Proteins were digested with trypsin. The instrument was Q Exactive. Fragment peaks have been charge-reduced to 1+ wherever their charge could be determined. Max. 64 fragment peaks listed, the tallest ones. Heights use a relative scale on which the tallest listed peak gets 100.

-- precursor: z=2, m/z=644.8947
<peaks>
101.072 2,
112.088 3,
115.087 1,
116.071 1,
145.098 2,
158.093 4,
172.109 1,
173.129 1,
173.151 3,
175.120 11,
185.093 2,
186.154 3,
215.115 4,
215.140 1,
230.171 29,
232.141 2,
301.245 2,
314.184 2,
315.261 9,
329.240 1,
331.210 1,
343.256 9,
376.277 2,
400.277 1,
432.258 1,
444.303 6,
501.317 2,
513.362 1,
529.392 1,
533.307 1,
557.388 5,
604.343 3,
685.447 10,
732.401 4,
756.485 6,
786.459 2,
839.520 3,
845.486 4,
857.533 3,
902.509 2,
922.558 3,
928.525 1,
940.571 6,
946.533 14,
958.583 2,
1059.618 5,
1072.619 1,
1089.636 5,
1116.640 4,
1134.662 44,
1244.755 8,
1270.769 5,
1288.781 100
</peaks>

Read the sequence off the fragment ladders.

The precursor ion at m/z 644.8947 carries charge 2+, so its neutral mass is 1287.775 Da.

Starting from water plus a proton (19.018), the y series reads from the C-terminus:
y1 175.120: +156.102 = R
y2 232.141: +57.021 = G
y3 331.210: +99.069 = V
y4 432.258: +101.048 = T
y5 533.307: +101.049 = T
y6 604.343: +71.036 = A
y7 732.401: +128.058 = Q
y8 845.486: +113.085 = L/I
y9 946.533: +101.047 = T
Gap between the last y ion and the whole peptide (MH+): 342.25 = L/I with the terminal +229.16

b ions, from the N-terminus, starting at a proton (1.007):
b1 343.256: +342.249 = L/I with the terminal +229.16
b2 444.303: +101.047 = T
b3 557.388: +113.085 = L/I
b4 685.447: +128.059 = Q
b5 756.485: +71.038 = A
b6 857.533: +101.048 = T
b7 958.583: +101.050 = T
Last b ion to MH+ minus water: 312.19 = perhaps R + R

The peptide that matches is (+229.16)-ITLQATTVGR, with a calculated mass of 1287.771 Da. The steps do not tell L from I, so the letters chosen there are not shown by the ladders.

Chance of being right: 99%
Interpreted peaks:
precursor: 1288.78
tag ion: 230.17
y9: 946.53
y1: 175.12
b4: 685.45
b1: 343.26
a1: 315.26
b5: 756.49
b7-H2O: 940.57
b2: 444.30
b3: 557.39
y8: 845.49
y1-NH3: 158.09
y2-NH3: 215.12
y7: 732.40
imm(R-NH3): 112.09
b6: 857.53
b6-H2O: 839.52
y6: 604.34
y2: 232.14
imm(Q): 101.07
b7: 958.58
y3-NH3: 314.18
y9-H2O: 928.53
y3: 331.21
y4: 432.26
y5: 533.31
a3: 529.39